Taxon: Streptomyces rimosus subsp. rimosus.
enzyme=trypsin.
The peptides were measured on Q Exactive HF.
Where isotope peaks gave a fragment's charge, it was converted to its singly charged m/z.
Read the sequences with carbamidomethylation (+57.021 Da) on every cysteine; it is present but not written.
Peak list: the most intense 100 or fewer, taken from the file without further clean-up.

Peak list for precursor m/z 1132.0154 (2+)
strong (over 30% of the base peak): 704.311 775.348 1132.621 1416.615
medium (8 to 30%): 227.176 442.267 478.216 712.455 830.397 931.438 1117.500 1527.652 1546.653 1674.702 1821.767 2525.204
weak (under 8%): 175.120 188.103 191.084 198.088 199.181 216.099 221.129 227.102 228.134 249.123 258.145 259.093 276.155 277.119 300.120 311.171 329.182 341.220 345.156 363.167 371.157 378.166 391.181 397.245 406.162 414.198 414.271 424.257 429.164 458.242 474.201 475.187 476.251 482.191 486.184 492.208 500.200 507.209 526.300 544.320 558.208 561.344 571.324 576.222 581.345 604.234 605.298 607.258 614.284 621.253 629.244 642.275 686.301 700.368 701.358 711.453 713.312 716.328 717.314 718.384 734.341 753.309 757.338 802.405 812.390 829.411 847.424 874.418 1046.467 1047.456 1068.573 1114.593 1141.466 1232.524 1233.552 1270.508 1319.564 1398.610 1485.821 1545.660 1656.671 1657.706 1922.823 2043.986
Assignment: LLNTFEEPSDADGVAPESDEK (99%)
Modifications: none
Precursor error: -0.6 ppm
Share of listed intensity explained: 70%
Protein: Exonuclease V subunit alpha (SRIMR7_33185, A0ABY3ZA34)
Position in protein: 370-390
Species: Streptomyces rimosus
Measured neutral mass: 2262.016 Da
Residues whose order the peaks leave open: E20-K21
Fragment ions: 704.311 y6, 1416.615 y14, 775.348 y7, 931.438 y9, 1674.702 y16, 1117.500 y11, 478.216 y4, 1821.767 y17, 1527.652 y15-H2O, 830.397 b7-NH3, 1546.653 y15 M+1, 227.176 b2, 442.267 b4, 199.181 a2, 216.099 int. NT, 424.257 b4-H2O, 341.220 b3, 429.164 int. EPSD, 1545.660 y15, 1398.610 y14-H2O, 686.301 y6-H2O, 486.184 int. PSDAD, 571.324 b5-H2O, 492.208 int. NTFE, 757.338 y7-H2O, 1046.467 y10, 847.424 b7, 1319.564 y13, 558.208 int. PESDE, 406.162 int. FEE, 276.155 y2, 277.119 int. FE, 363.167 int. NTF, 1232.524 y12, 829.411 b7-H2O, 701.358 b6-NH3, 391.181 y3, 198.088 int. NT-H2O, 1922.823 y18, 249.123 int. TF, 476.251 int. LNTF, 188.103 int. NT-CO, 329.182 int. LNT, 258.145 y2-H2O, 345.156 int. NTF-H2O, 221.129 int. TF-CO, 259.093 int. EE, 311.171 int. LNT-H2O, 874.418 y8, 378.166 int. TFE, 700.368 b6-H2O, 507.209 int. TFEE, 371.157 int. PSDA, 300.120 int. PSD, 227.102 int. EP, 718.384 b6, 228.134 int. LN, 607.258 y5, 414.271 a4